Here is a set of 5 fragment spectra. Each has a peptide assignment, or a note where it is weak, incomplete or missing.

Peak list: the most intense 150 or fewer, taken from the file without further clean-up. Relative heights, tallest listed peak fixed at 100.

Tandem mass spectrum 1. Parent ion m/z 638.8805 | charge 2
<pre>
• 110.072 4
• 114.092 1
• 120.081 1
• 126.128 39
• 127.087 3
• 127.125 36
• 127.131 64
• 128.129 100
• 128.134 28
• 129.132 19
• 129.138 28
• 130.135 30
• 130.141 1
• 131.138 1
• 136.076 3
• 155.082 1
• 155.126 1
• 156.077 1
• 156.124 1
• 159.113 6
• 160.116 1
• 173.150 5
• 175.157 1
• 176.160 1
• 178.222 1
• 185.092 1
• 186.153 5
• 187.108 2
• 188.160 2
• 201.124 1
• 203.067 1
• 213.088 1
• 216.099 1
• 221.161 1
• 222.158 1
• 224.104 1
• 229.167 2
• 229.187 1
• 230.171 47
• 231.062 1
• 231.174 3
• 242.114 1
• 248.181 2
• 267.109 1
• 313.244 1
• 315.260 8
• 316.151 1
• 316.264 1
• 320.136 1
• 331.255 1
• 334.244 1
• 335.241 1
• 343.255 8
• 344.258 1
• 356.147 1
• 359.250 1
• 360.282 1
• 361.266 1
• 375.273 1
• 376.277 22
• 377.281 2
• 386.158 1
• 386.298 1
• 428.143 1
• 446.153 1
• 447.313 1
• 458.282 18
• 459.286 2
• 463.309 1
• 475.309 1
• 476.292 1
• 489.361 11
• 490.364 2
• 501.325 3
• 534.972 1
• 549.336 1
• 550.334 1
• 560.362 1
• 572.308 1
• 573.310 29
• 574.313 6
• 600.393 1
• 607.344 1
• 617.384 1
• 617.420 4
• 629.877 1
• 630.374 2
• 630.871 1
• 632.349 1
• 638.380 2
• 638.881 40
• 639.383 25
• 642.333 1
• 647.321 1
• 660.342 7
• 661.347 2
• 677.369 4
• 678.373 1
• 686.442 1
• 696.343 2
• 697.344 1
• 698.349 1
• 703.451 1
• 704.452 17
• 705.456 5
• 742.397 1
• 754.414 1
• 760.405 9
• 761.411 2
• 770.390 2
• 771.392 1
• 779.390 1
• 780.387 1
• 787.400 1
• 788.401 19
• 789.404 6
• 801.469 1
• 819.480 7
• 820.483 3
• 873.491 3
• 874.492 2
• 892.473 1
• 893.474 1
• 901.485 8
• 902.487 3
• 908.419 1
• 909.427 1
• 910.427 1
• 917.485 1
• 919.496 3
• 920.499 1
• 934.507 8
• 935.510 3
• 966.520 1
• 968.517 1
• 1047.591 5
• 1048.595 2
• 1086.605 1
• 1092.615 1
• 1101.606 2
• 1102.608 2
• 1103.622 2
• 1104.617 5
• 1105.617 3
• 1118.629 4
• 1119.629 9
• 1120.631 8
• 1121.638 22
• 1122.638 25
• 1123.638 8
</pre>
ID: (tmt)-LN(deam)N(deam)SQIK(tmt)
Chance of being right: 0.99
Labelled peaks: 376.28 is y1 | 489.36 is y2 | 617.42 is y3 | 704.45 is y4 | 819.48 is y5 | 934.51 is y6 | 343.26 is b1 | 458.28 is b2 | 573.31 is b3 | 660.34 is b4 | 788.40 is b5 | 901.49 is b6 | 359.25 is y1-NH3 | 600.39 is y3-NH3 | 686.44 is y4-H2O | 801.47 is y5-H2O | 917.49 is y6-NH3 | 642.33 is b4-H2O | 770.39 is b5-H2O | 315.26 is a1 | 632.35 is a4 | 760.41 is a5 | 873.49 is a6 | 629.88 is parent-H2O 2+ | 638.88 is parent 2+ | 203.07 is internal-N(deam)S | 216.10 is internal-SQ | 231.06 is internal-N(deam)N(deam) | 446.15 is internal-N(deam)N(deam)SQ | 230.17 is intact tag | 126.13 is reporter ion | 127.13 is reporter ion | 127.13 is reporter ion | 128.13 is reporter ion | 128.13 is reporter ion | 129.13 is reporter ion | 129.14 is reporter ion | 130.14 is reporter ion | 130.14 is reporter ion | 131.14 is reporter ion | 231.17 is intact tag M+1 | 316.26 is a1 M+1 | 344.26 is b1 M+1 | 377.28 is y1 M+1 | 459.29 is b2 M+1 | 490.36 is y2 M+1 | 574.31 is b3 M+1 | 639.38 is parent 2+ M+1 | 661.35 is b4 M+1 | 705.46 is y4 M+1 | 761.41 is a5 M+1 | 771.39 is b5-H2O M+1 | 789.40 is b5 M+1 | 820.48 is y5 M+1 | 874.49 is a6 M+1 | 902.49 is b6 M+1 | 935.51 is y6 M+1

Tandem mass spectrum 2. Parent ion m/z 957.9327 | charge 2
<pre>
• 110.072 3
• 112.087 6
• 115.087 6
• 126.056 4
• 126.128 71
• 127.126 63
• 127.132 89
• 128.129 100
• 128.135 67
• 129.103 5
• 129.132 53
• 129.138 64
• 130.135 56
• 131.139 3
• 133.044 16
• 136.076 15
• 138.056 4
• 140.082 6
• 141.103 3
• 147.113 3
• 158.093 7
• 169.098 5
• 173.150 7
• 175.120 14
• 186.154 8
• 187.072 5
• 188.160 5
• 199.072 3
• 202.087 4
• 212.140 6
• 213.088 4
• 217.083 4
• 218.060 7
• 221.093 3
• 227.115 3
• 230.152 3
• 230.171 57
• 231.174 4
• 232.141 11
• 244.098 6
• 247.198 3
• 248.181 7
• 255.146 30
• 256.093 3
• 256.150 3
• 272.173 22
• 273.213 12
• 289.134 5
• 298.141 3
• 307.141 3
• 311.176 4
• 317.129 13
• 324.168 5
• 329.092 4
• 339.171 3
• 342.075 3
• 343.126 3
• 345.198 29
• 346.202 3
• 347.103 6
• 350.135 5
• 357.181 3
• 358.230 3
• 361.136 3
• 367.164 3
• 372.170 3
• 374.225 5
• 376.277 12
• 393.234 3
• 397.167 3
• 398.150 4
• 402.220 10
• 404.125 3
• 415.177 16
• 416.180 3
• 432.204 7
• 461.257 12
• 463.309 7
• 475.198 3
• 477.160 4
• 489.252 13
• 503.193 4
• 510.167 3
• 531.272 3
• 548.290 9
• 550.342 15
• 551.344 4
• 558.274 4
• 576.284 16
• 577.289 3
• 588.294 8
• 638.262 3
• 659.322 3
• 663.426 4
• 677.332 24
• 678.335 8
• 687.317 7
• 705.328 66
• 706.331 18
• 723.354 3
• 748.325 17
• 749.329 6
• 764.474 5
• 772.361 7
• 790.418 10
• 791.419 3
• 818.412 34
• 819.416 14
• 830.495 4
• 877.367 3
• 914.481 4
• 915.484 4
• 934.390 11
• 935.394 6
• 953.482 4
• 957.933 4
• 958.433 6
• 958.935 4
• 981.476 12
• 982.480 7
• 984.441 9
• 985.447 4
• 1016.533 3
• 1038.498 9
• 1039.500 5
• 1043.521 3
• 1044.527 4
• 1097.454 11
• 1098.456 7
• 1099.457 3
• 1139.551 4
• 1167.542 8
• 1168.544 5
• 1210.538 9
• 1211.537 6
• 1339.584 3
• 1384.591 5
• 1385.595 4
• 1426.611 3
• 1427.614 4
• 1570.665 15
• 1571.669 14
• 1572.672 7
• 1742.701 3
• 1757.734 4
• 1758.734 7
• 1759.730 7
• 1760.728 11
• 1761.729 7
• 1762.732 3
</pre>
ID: (tmt)-N(deam)GSSEIYGEC(cam)GVC(cam)PR
Chance of being right: 0.99
Labelled peaks: 175.12 is y1 | 272.17 is y2 | 432.20 is y3 | 531.27 is y4 | 588.29 is y5 | 748.33 is y6 | 877.37 is y7 | 934.39 is y8 | 1097.45 is y9 | 1210.54 is y10 | 1339.58 is y11 | 1426.61 is y12 | 1570.67 is y14 | 345.20 is b1 | 402.22 is b2 | 489.25 is b3 | 576.28 is b4 | 705.33 is b5 | 818.41 is b6 | 981.48 is b7 | 1038.50 is b8 | 1167.54 is b9 | 1384.59 is b11 | 158.09 is y1-NH3 | 255.15 is y2-NH3 | 415.18 is y3-NH3 | 558.27 is b4-H2O | 687.32 is b5-H2O | 374.23 is a2 | 461.26 is a3 | 548.29 is a4 | 677.33 is a5 | 790.42 is a6 | 953.48 is a7 | 1139.55 is a9 | 957.93 is parent 2+ | 187.07 is internal-GE | 199.07 is internal-SE-H2O | 217.08 is internal-SE | 218.06 is internal-C(cam)G | 221.09 is internal-YG | 317.13 is internal-C(cam)GV | 329.09 is internal-GEC(cam)-H2O | 347.10 is internal-GEC(cam) | 350.14 is internal-YGE | 361.14 is internal-GSSE | 404.13 is internal-GEC(cam)G | 477.16 is internal-C(cam)GVC(cam) | 510.17 is internal-YGEC(cam) | 112.09 is imm. R-NH3 | 133.04 is imm. C(cam) | 136.08 is imm. Y | 230.17 is intact tag | 126.13 is reporter ion | 127.13 is reporter ion | 127.13 is reporter ion | 128.13 is reporter ion | 128.14 is reporter ion | 129.13 is reporter ion | 129.14 is reporter ion | 130.14 is reporter ion | 131.14 is reporter ion | 231.17 is intact tag M+1 | 256.15 is y2-NH3 M+1 | 346.20 is b1 M+1 | 416.18 is y3-NH3 M+1 | 577.29 is b4 M+1 | 678.34 is a5 M+1 | 706.33 is b5 M+1 | 749.33 is y6 M+1 | 791.42 is a6 M+1 | 819.42 is b6 M+1 | 935.39 is y8 M+1 | 958.43 is parent 2+ M+1 | 958.94 is parent 2+ M+2 | 982.48 is b7 M+1 | 1039.50 is b8 M+1 | 1098.46 is y9 M+1 | 1099.46 is y9 M+2 | 1168.54 is b9 M+1 | 1211.54 is y10 M+1 | 1385.60 is b11 M+1 | 1427.61 is y12 M+1 | 1571.67 is y14 M+1 | 1572.67 is y14 M+2

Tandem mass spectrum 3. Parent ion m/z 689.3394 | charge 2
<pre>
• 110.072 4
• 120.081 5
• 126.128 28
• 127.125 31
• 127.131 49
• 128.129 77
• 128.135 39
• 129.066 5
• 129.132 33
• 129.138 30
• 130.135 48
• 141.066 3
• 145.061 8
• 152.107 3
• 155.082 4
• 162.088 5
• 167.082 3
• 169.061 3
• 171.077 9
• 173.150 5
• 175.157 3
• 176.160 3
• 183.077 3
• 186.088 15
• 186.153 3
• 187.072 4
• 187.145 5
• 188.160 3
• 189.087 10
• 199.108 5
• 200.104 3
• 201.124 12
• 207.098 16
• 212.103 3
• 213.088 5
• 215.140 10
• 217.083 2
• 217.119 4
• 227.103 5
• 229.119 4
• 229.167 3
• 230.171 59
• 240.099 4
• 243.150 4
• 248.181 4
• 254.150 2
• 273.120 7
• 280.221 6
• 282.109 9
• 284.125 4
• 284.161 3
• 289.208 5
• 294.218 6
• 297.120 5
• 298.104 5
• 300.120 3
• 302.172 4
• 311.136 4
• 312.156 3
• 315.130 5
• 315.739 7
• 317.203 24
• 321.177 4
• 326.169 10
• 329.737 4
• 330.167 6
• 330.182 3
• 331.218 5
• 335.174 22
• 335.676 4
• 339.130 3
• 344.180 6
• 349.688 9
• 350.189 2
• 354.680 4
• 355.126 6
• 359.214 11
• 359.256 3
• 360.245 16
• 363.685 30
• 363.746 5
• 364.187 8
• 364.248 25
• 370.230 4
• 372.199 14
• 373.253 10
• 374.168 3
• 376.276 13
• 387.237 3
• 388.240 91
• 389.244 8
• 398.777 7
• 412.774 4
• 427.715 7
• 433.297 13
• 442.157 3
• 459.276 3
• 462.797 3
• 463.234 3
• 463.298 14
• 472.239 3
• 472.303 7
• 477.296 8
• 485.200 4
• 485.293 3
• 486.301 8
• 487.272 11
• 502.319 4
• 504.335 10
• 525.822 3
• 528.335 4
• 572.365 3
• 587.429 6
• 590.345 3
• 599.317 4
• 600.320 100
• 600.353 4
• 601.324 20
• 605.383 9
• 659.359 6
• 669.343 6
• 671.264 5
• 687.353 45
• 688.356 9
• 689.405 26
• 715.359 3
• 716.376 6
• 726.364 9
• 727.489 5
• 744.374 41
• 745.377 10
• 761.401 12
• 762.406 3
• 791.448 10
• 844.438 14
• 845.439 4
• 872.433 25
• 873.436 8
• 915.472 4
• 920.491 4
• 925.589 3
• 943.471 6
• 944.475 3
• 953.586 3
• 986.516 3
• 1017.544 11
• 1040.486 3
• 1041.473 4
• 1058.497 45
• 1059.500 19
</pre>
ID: (tmt)-SAPDSGQAN(deam)LTS
Chance of being right: 0.99
Labelled peaks: 207.10 is y2 | 317.20 is b1 | 388.24 is b2 | 485.29 is b3 | 600.32 is b4 | 687.35 is b5 | 744.37 is b6 | 872.43 is b7 | 943.47 is b8 | 1058.50 is b9 | 189.09 is y2-H2O | 302.17 is y3-H2O | 370.23 is b2-H2O | 669.34 is b5-H2O | 726.36 is b6-H2O | 1040.49 is b9-H2O | 1041.47 is b9-NH3 | 289.21 is a1 | 360.25 is a2 | 659.36 is a5 | 716.38 is a6 | 844.44 is a7 | 915.47 is a8 | 145.06 is internal-SG | 186.09 is internal-GQ | 187.07 is internal-AN(deam) | 187.15 is internal-LT-CO | 200.10 is internal-QA | 201.12 is internal-N(deam)L-CO | 213.09 is internal-PD | 215.14 is internal-LT | 229.12 is internal-N(deam)L | 273.12 is internal-SGQ | 282.11 is internal-PDS-H2O | 284.13 is internal-APD | 300.12 is internal-PDS | 312.16 is internal-N(deam)LT-H2O | 315.13 is internal-QAN(deam) | 330.17 is internal-N(deam)LT | 485.20 is internal-PDSGQ | 230.17 is intact tag | 126.13 is reporter ion | 127.13 is reporter ion | 127.13 is reporter ion | 128.13 is reporter ion | 128.14 is reporter ion | 129.13 is reporter ion | 129.14 is reporter ion | 130.14 is reporter ion | 389.24 is b2 M+1 | 601.32 is b4 M+1 | 688.36 is b5 M+1 | 745.38 is b6 M+1 | 845.44 is a7 M+1 | 873.44 is b7 M+1 | 944.48 is b8 M+1 | 1059.50 is b9 M+1

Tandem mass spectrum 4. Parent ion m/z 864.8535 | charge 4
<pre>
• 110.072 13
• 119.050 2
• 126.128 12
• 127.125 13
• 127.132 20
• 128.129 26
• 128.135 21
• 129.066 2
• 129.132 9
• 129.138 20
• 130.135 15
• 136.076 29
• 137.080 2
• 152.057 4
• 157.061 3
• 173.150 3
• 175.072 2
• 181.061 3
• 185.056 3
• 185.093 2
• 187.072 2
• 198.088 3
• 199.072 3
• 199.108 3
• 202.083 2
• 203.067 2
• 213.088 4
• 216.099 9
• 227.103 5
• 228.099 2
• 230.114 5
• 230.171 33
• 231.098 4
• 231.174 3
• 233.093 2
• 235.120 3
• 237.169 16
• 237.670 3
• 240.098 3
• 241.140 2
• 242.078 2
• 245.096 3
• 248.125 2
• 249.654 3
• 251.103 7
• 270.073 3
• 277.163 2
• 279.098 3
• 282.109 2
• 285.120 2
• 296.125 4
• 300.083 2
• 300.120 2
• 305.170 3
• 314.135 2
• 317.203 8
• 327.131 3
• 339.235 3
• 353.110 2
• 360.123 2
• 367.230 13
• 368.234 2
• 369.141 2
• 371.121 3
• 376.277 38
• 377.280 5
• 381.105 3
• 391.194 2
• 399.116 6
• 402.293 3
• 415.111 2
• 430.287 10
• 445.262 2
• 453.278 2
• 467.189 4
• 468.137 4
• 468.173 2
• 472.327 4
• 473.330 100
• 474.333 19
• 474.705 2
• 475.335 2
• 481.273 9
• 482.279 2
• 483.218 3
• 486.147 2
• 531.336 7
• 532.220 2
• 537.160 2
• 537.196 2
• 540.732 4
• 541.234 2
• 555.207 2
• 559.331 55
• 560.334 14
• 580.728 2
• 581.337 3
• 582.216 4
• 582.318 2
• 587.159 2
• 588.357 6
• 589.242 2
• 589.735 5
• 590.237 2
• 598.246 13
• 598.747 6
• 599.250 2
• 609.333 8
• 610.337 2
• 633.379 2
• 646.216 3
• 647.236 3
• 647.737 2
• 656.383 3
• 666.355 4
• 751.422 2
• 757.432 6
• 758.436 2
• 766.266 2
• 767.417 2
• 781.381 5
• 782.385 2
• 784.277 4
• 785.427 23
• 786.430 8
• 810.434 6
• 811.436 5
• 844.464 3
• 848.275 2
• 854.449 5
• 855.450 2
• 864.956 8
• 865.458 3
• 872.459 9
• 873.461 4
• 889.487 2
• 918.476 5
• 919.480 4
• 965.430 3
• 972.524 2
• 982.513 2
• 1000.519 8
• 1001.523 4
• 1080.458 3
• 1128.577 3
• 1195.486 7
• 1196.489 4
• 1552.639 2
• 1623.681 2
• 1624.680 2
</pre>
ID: (tmt)-HNQGDS(ph)DDDVEEAHPM(ox)DGNDSDYDPK(tmt)
Chance of being right: 0.99
Labelled peaks: 376.28 is y1 | 473.33 is y2 | 237.17 is y2 2+ | 588.36 is y3 | 751.42 is y4 | 367.23 is b1 | 481.27 is b2 | 241.14 is b2 2+ | 609.33 is b3 | 305.17 is b3 2+ | 666.36 is b4 | 781.38 is b5 | 391.19 is b5 2+ | 647.24 is b9 2+ | 965.43 is b7-H3PO4 | 483.22 is b7-H3PO4 2+ | 1080.46 is b8-H3PO4 | 540.73 is b8-H3PO4 2+ | 1195.49 is b9-H3PO4 | 598.25 is b9-H3PO4 2+ | 1552.64 is b12-H3PO4 | 1623.68 is b13-H3PO4 | 339.24 is a1 | 453.28 is a2 | 581.34 is a3 | 175.07 is internal-DS-CO | 185.06 is internal-DS-H2O | 185.09 is internal-DP-CO | 203.07 is internal-DS | 213.09 is internal-DP | 235.12 is internal-HP | 245.10 is internal-PM(ox) | 251.10 is internal-DY-CO | 279.10 is internal-DY | 360.12 is internal-PM(ox)D | 467.19 is internal-EEAH | 646.22 is internal-PM(ox)DGND | 110.07 is imm. H | 136.08 is imm. Y | 230.17 is intact tag | 126.13 is reporter ion | 127.13 is reporter ion | 127.13 is reporter ion | 128.13 is reporter ion | 128.14 is reporter ion | 129.13 is reporter ion | 129.14 is reporter ion | 130.14 is reporter ion | 137.08 is imm. Y M+1 | 231.17 is intact tag M+1 | 237.67 is y2 2+ M+1 | 368.23 is b1 M+1 | 377.28 is y1 M+1 | 474.33 is y2 M+1 | 475.34 is y2 M+2 | 482.28 is b2 M+1 | 541.23 is b8-H3PO4 2+ M+1 | 598.75 is b9-H3PO4 2+ M+1 | 599.25 is b9-H3PO4 2+ M+2 | 610.34 is b3 M+1 | 647.74 is b9 2+ M+1 | 782.39 is b5 M+1 | 1196.49 is b9-H3PO4 M+1 | 1624.68 is b13-H3PO4 M+1

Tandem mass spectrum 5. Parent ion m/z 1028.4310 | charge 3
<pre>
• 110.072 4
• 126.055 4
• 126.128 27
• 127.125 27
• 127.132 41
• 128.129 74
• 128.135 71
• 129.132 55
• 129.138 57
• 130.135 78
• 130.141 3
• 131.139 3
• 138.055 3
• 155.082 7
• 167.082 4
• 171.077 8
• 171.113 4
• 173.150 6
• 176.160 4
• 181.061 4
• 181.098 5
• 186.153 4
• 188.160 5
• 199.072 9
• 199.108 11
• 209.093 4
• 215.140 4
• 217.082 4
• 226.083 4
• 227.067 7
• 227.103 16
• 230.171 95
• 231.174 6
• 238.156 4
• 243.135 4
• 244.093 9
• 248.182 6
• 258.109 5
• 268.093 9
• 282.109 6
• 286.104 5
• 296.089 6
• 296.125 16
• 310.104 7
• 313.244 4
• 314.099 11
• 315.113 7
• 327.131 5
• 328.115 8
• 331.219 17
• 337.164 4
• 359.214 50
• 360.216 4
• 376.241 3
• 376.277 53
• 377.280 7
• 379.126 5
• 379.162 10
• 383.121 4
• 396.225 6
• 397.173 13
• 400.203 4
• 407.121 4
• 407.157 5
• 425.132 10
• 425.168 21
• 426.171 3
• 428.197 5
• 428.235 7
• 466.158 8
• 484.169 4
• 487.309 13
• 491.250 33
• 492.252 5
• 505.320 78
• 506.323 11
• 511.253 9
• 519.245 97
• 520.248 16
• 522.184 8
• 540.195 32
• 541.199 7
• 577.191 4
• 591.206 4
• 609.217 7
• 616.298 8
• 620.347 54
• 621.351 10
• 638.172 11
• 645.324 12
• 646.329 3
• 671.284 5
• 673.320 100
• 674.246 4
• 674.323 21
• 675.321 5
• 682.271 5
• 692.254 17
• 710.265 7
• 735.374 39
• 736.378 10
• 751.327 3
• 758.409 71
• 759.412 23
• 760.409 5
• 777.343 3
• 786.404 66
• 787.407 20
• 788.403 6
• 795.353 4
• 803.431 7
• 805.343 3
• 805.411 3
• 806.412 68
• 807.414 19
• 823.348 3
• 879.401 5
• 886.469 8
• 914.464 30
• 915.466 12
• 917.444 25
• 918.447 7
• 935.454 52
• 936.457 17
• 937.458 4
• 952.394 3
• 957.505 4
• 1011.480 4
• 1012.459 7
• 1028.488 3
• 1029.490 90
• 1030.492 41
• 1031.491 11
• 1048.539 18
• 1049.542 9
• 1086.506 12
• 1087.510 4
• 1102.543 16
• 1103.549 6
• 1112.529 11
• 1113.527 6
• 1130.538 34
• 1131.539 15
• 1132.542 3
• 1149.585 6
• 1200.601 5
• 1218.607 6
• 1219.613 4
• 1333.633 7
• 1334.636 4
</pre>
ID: (tmt)-EC(cam)PGIQDTPES(ph)EDS(ph)TLEADDEK(tmt)
Chance of being right: 0.70
Other possibilities: (tmt)-EC(cam)PGIQDT(ph)PESEDS(ph)TLEADDEK(tmt) 0.20
The doubt is over which residue is modified.
Labelled peaks, assuming the first: 376.28 is y1 | 505.32 is y2 | 620.35 is y3 | 735.37 is y4 | 806.41 is y5 | 935.45 is y6 | 1048.54 is y7 | 1149.59 is y8 | 359.21 is b1 | 519.25 is b2 | 616.30 is b3 | 673.32 is b4 | 786.40 is b5 | 914.46 is b6 | 1130.54 is b8 | 487.31 is y2-H2O | 917.44 is y6-H2O | 1218.61 is y9-H3PO4 | 1333.63 is y10-H3PO4 | 1011.48 is b7-H2O | 1012.46 is b7-NH3 | 1112.53 is b8-H2O | 331.22 is a1 | 491.25 is a2 | 645.32 is a4 | 758.41 is a5 | 886.47 is a6 | 1102.54 is a8 | 155.08 is internal-PG | 171.11 is internal-GI | 181.10 is internal-TP-H2O | 199.07 is internal-DT-H2O | 199.11 is internal-TP | 209.09 is internal-PE-H2O | 215.14 is internal-TL | 217.08 is internal-DT | 227.10 is internal-PE | 243.14 is internal-LE | 244.09 is internal-QD | 315.11 is internal-C(cam)PG | 396.23 is internal-PGIQ | 428.20 is internal-C(cam)PGI | 511.25 is internal-PGIQD | 638.17 is internal-PES(ph)ED | 230.17 is intact tag | 126.13 is reporter ion | 127.13 is reporter ion | 127.13 is reporter ion | 128.13 is reporter ion | 128.14 is reporter ion | 129.13 is reporter ion | 129.14 is reporter ion | 130.14 is reporter ion | 130.14 is reporter ion | 131.14 is reporter ion | 231.17 is intact tag M+1 | 360.22 is b1 M+1 | 377.28 is y1 M+1 | 492.25 is a2 M+1 | 506.32 is y2 M+1 | 520.25 is b2 M+1 | 621.35 is y3 M+1 | 646.33 is a4 M+1 | 674.32 is b4 M+1 | 675.32 is b4 M+2 | 736.38 is y4 M+1 | 759.41 is a5 M+1 | 760.41 is a5 M+2 | 787.41 is b5 M+1 | 788.40 is b5 M+2 | 807.41 is y5 M+1 | 915.47 is b6 M+1 | 918.45 is y6-H2O M+1 | 936.46 is y6 M+1 | 937.46 is y6 M+2 | 1049.54 is y7 M+1 | 1103.55 is a8 M+1 | 1113.53 is b8-H2O M+1 | 1131.54 is b8 M+1 | 1132.54 is b8 M+2 | 1219.61 is y9-H3PO4 M+1 | 1334.64 is y10-H3PO4 M+1

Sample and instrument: The sample derives from Mus musculus.